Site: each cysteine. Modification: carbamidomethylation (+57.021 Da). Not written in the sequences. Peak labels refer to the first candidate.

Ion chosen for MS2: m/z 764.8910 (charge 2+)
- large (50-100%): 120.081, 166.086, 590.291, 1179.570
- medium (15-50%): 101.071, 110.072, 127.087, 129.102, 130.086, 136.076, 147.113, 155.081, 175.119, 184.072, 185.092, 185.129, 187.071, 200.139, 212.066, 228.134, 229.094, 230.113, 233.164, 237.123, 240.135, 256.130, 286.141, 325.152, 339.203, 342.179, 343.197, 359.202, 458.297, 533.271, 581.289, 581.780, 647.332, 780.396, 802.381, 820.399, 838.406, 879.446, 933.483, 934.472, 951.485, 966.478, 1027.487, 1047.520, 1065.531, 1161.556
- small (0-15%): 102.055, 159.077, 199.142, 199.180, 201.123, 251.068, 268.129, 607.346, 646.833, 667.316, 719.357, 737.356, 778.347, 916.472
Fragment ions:
166.09,y1 +F
237.12,y2 +A
187.07,b2 +EG
286.14,b3 +V
737.36,b7
838.41,b8 +T
951.49,b9 +I
1065.53,b10 +N
533.27,b10^2
1179.57,b11 +N
590.29,b11^2
646.83,b12^2 +L
268.13,b3-18
820.40,b8-18
933.48,b9-18
1047.52,b10-18
1161.56,b11-18
581.29,b11-18^2
581.78,b11-17^2
102.06,a1
159.08,a2
185.13,int LA
199.14,int VV
200.14,int VQ-28
228.13,int VQ
229.09,int NN
342.18,int INN
101.07,immonium Q
110.07,immonium H
120.08,immonium F
647.33,b12^2 iso1
Peptide call: EGVVQHSTINNLAF
Confidence: 99%
Modified residues: none | Formula: C67H105N19O22 | Mass error: -0.5 ppm | Share of listed intensity explained: 59% | Backbone bonds with an ion: 9 of 13 | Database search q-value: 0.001 | Precursor neutral mass: 1527.767 Da | Residues the ladder does not order: E1-G2, V4-S7

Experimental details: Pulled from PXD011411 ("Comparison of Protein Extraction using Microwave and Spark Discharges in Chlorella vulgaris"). Sample from Chlorella vulgaris. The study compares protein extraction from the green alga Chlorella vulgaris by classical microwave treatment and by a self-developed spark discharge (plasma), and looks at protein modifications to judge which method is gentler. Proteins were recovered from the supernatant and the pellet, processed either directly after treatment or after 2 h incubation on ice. Protease used: trypsin. Spectra from Q Exactive, fragmentation method HCD.